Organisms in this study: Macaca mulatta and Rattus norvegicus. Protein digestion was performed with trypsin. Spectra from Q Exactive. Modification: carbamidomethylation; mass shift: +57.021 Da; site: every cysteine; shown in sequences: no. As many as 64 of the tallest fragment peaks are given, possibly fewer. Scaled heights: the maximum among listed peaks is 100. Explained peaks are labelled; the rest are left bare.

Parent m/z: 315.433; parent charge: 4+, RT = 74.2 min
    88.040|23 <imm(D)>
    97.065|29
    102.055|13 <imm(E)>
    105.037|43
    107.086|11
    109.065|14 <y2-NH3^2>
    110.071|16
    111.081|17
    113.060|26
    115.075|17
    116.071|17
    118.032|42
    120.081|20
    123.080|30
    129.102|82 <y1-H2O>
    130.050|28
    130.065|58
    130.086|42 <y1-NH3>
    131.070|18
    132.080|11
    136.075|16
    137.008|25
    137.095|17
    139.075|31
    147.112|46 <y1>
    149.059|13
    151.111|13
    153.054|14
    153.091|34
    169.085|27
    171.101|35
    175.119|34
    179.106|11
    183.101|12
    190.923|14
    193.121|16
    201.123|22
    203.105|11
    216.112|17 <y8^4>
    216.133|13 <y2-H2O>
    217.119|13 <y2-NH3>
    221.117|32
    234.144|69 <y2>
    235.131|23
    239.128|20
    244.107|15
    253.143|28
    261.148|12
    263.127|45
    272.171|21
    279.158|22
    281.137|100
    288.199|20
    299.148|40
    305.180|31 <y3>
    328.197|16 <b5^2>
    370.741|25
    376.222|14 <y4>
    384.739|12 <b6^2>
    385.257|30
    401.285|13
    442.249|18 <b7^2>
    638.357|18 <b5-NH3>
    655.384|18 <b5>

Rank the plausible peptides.
KRLQELDAASK (0.99)